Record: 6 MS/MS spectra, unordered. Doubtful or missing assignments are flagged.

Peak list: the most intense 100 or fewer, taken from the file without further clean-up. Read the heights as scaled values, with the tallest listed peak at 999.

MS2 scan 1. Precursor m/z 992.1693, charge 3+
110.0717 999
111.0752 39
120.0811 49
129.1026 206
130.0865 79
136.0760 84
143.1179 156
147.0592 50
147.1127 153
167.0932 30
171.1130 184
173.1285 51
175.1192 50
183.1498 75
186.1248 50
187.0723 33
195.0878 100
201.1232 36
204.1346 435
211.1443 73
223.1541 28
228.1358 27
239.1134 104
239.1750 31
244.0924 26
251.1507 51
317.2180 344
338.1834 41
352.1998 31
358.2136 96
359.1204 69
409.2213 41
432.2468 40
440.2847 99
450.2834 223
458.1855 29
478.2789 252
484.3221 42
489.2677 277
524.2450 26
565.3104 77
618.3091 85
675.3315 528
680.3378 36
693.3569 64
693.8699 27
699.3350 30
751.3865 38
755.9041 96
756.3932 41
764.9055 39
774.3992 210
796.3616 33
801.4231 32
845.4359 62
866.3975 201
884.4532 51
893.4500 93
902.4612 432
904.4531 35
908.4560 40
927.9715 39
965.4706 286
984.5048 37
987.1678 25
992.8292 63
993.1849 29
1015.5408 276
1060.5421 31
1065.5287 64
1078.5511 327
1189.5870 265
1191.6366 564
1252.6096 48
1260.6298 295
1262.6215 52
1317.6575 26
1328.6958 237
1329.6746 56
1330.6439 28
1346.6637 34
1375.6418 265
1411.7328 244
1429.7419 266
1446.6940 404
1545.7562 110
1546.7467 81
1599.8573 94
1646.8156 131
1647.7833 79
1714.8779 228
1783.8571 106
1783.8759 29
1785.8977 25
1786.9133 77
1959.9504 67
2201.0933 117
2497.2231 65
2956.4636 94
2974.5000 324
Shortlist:
  GLLGHSDADVLLHTVADAC[+71.0371]LGAVGEGDIGK (prob. 90%)
Peak assignments: 110.0717 (Imm-H), 1191.6366 (b12), 675.3315 (y7), 204.1346 (y2), 902.4612 (y10), 1446.6940 (y15), 317.2180 (y3), 1078.5511 (b11), 2974.5000 (p), 1260.6298 (y13), 965.4706 (b10), 489.2677 (y5), 1015.5408 (y11), 1429.7419 (b14), 1375.6418 (y14), 1189.5870 (y12), 478.2789 (b5), 1411.7328 (b14-H2O), 1328.6958 (b13), 1714.8779 (b17), 450.2834 (a5), 774.3992 (y8), 129.1026 (y1-H2O), 866.3975 (b9), 171.1130 (b2), 143.1179 (a2), 147.1127 (y1), 1646.8156 (y17), 2201.0933 (b22), 1545.7562 (y16), 1783.8571 (y18), 239.1134 (int(HT)), 195.0878 (int(GH)), 755.9041 (b15-H2O++), 1599.8573 (b16), 893.4500 (b18++), 618.3091 (y6), 1546.7467 (y16 iso1), 130.0865 (y1-NH3), 565.3104 (b6), 359.1204 (int(GEGD)), 1959.9504 (b19), 2497.2231 (y25), 1065.5287 (b21++), 845.4359 (y9), 251.1507 (int(LH)), 884.4532 (y10-H2O), 173.1285 (int(TV-CO)), 186.1248 (y2-H2O), 756.3932 (y8-H2O), 409.2213 (int(HTVA)), 338.1834 (int(HTV)), 432.2468 (y4), 111.0752 (Imm-H iso1), 764.9055 (b15++), 201.1232 (int(TV)), 680.3378 (b7), 187.0723 (int(DA)), 352.1998 (int(LHT)), 1060.5421 (b11-H2O), 167.0932 (int(GH-CO)), 223.1541 (int(LH-CO)), 228.1358 (int(GAV)), 244.0924 (int(GEG)), 1317.6575 (y26++), 1785.8977 (b18)

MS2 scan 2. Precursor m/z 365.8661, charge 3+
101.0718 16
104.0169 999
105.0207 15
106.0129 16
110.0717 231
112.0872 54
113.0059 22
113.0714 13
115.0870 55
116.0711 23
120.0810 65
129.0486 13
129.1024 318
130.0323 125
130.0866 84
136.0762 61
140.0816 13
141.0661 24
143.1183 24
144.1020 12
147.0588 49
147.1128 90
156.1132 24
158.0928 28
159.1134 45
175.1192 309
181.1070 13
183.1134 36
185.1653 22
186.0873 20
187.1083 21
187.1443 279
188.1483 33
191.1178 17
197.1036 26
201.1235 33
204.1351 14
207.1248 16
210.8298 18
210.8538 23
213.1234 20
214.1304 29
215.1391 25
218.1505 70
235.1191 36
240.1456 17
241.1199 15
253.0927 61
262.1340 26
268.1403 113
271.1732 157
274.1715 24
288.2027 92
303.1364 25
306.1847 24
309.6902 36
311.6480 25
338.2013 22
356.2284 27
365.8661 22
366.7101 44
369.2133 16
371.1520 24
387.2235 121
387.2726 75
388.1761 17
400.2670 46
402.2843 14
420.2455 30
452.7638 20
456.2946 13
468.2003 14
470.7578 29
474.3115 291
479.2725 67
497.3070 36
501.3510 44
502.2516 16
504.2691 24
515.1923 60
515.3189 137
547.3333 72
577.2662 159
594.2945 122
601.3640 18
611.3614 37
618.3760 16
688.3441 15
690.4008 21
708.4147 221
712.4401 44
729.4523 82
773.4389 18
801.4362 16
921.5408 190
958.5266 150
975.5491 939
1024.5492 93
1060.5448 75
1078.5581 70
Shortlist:
  C[+71.0371]GRPHSVIR (prob. 90%)
Peak assignments: 175.1192 (y1), 110.0717 (Imm-H), 708.4147 (y6), 921.5408 (y8), 271.1732 (y2-NH3), 288.2027 (y2), 387.2726 (y3), 112.0872 (Imm-R-NH3), 147.0588 (a1), 611.3614 (y5), 158.0928 (y1-NH3), 311.6480 (b5++), 303.1364 (b5-NH3++), 306.1847 (y5++), 371.1520 (b3-NH3), 365.8661 (p+++), 690.4008 (y6-H2O), 452.7638 (y8-NH3++), 388.1761 (b3), 468.2003 (b4-NH3), 456.2946 (y4-H2O)

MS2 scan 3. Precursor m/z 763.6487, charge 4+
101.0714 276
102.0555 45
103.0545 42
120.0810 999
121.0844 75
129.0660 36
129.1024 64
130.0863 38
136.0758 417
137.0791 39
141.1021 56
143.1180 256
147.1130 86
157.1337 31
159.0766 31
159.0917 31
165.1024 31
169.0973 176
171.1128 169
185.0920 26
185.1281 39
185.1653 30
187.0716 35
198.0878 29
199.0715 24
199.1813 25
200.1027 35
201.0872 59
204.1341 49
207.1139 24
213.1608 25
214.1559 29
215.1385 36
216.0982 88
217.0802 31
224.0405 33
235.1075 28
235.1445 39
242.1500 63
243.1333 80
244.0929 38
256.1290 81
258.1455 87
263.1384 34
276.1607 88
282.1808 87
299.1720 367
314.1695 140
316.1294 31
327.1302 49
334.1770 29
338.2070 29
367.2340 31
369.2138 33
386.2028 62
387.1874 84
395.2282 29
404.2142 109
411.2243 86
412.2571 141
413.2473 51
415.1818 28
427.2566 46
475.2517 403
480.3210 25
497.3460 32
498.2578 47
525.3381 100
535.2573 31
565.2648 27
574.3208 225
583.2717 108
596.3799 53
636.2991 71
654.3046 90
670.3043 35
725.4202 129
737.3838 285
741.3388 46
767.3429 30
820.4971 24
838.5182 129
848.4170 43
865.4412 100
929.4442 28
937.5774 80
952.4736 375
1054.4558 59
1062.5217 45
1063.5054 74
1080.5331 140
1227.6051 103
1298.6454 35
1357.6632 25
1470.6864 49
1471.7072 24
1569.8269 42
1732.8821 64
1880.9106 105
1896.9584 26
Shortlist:
  GLQLLAELVFSPALEGDAFQSQYVAQEK (prob. 50%)
  GLQLLAEIVFSPALEGDAFQSQYVAQEK (prob. 50%)
Leucine and isoleucine cannot be told apart here.
Peak assignments, assuming the first: 120.0810 (Imm-F), 136.0758 (Imm-Y), 475.2517 (y4), 952.4736 (y8), 299.1720 (b3), 737.3838 (y6), 101.0714 (Imm-Q), 143.1180 (a2), 574.3208 (y5), 169.0973 (int(PA)), 171.1128 (b2), 412.2571 (b4), 1080.5331 (y9), 314.1695 (int(LAE)), 725.4202 (b7), 404.2142 (y3), 583.2717 (int(PALEGD)), 1880.9106 (y17), 1227.6051 (y10), 865.4412 (y7), 525.3381 (b5), 216.0982 (int(QS)), 282.1808 (int(PAL)), 258.1455 (y2-H2O), 411.2243 (int(PALE)), 147.1130 (y1), 387.1874 (y3-NH3), 256.1290 (int(SPA)), 243.1333 (int(EL)), 937.5774 (b9), 121.0844 (Imm-F iso1), 1063.5054 (y9-NH3), 129.1024 (y1-H2O), 242.1500 (int(LQ)), 386.2028 (y3-H2O), 201.0872 (int(AE)), 141.1021 (int(PA-CO)), 596.3799 (b6), 1470.6864 (y13), 427.2566 (int(LLAE)), 1062.5217 (y9-H2O), 102.0555 (Imm-E), 848.4170 (y7-NH3), 235.1445 (int(YV-CO)), 137.0791 (Imm-Y iso1), 185.1281 (int(LA)), 244.0929 (int(GDA)), 130.0863 (y1-NH3), 215.1385 (int(EL-CO)), 200.1027 (int(AQ)), 187.0716 (int(EG)), 1298.6454 (y11), 263.1384 (int(YV)), 369.2138 (int(SPAL)), 497.3460 (a5), 157.1337 (int(LA-CO)), 159.0766 (int(EG-CO)), 185.1653 (int(LV-CO)), 334.1770 (int(VFS)), 395.2282 (b4-NH3), 198.0878 (int(QS-H2O)), 214.1559 (int(LQ-CO)), 235.1075 (int(FS)), 415.1818 (int(LEGD)), 185.0920 (int(SP)), 213.1608 (int(LV)), 207.1139 (int(FS-CO)), 820.4971 (b8-H2O)

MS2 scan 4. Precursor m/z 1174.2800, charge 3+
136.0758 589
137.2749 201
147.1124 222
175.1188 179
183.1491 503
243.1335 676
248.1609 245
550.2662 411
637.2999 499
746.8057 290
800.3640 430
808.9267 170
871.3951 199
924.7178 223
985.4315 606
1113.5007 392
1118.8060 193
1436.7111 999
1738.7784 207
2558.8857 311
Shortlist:
  LEIINGLKEDGVLIYIGDEPLLQNAYSC[+71.0371]QTK (prob. 90%)
Peak assignments: 1436.7111 (y12), 243.1335 (b2), 985.4315 (y8), 136.0758 (Imm-Y), 637.2999 (y5), 800.3640 (y6), 550.2662 (y4), 1113.5007 (y9), 248.1609 (y2), 147.1124 (y1), 871.3951 (y7)

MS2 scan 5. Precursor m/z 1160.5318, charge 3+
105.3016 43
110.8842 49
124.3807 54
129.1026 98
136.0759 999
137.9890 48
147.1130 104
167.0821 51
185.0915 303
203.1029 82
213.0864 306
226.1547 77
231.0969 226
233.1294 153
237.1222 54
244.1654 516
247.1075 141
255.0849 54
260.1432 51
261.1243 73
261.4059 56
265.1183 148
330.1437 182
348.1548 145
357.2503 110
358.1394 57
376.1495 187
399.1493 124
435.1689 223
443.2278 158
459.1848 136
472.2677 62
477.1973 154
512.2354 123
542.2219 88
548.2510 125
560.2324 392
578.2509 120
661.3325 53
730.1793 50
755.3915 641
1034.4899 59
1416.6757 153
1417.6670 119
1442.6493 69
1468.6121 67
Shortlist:
  ETYTTPYC[+71.0371]IIATGYYDHPNYMGVPGEDLPK (prob. 90%)
Peak assignments: 136.0759 (Imm-Y), 755.3915 (y7), 244.1654 (y2), 213.0864 (b2-H2O), 231.0969 (b2), 435.1689 (int(PYC[+71.0371])), 376.1495 (b3-H2O), 477.1973 (b4-H2O), 233.1294 (int(PY-CO)), 1416.6757 (y13), 265.1183 (int(TY)), 247.1075 (int(TY-H2O)), 548.2510 (int(PYC[+71.0371]I)), 399.1493 (int(PGED)), 512.2354 (int(PGEDL)), 578.2509 (b5-H2O), 1417.6670 (y13 iso1), 357.2503 (y3), 147.1130 (y1), 129.1026 (y1-H2O), 203.1029 (a2), 226.1547 (y2-H2O), 261.1243 (int(PY)), 1442.6493 (y25++), 472.2677 (y4), 237.1222 (int(TY-CO)), 661.3325 (int(PYC[+71.0371]II))

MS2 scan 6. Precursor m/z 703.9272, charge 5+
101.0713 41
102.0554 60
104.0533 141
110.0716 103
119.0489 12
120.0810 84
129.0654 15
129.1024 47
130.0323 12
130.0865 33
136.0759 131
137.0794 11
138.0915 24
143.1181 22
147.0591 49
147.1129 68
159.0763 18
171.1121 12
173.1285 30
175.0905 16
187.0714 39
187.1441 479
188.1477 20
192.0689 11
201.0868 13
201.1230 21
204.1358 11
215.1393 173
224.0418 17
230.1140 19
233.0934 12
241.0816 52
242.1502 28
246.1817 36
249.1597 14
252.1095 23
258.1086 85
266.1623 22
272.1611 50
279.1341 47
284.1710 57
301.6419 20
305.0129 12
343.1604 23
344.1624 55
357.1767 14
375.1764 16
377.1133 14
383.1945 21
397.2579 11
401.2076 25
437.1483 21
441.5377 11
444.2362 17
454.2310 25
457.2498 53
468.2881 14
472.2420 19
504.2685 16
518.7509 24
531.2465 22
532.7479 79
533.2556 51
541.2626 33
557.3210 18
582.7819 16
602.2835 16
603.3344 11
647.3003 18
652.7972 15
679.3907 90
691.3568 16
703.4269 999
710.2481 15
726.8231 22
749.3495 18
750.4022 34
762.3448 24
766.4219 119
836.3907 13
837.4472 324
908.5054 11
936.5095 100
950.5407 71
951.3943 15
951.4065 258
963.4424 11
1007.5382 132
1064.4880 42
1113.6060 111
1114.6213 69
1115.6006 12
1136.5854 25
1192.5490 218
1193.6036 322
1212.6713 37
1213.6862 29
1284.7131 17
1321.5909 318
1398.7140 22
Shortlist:
  HNAAHAFSDLQEMAASDC[+71.0371]FDAVYIASPNALHK (prob. 90%)
Peak assignments: 837.4472 (y8), 1321.5909 (b12), 951.4065 (b9), 1192.5490 (b11), 104.0533 (Imm-M), 136.0759 (Imm-Y), 766.4219 (y7), 1113.6060 (y10), 110.0716 (Imm-H), 679.3907 (y6), 258.1086 (int(QE)), 120.0810 (Imm-F), 532.7479 (b10++), 950.5407 (y9), 147.1129 (y1), 102.0554 (Imm-E), 284.1710 (y2), 272.1611 (int(IAS)), 129.1024 (y1-H2O), 1064.4880 (b10), 101.0713 (Imm-Q), 187.0714 (int(DA)), 1212.6713 (y11), 130.0865 (y1-NH3), 242.1502 (int(LQ)), 762.3448 (b14++), 252.1095 (b2), 143.1181 (int(AV-CO)), 531.2465 (b5), 266.1623 (y2-H2O), 1398.7140 (y13), 726.8231 (b13++), 437.1483 (int(DC[+71.0371]F)), 301.6419 (b6++), 230.1140 (int(AAS)), 159.0763 (int(AS)), 749.3495 (b7), 375.1764 (b7++), 602.2835 (b6), 691.3568 (y13-NH3++), 652.7972 (b12-NH3++), 357.1767 (int(DLQ)), 468.2881 (y4), 377.1133 (int(SDC[+71.0371])), 836.3907 (b8), 171.1121 (int(AV)), 137.0794 (Imm-Y iso1), 397.2579 (y3)

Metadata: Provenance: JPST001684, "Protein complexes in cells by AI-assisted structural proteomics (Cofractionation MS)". The sample analysed here came from Bacillus subtilis subsp. subtilis str. 168. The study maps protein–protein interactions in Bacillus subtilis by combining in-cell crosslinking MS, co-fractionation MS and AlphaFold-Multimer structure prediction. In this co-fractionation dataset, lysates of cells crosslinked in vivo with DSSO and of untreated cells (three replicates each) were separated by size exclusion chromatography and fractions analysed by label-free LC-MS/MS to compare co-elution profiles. Peptides were produced with trypsin as the protease. The measurements were made on Q Exactive.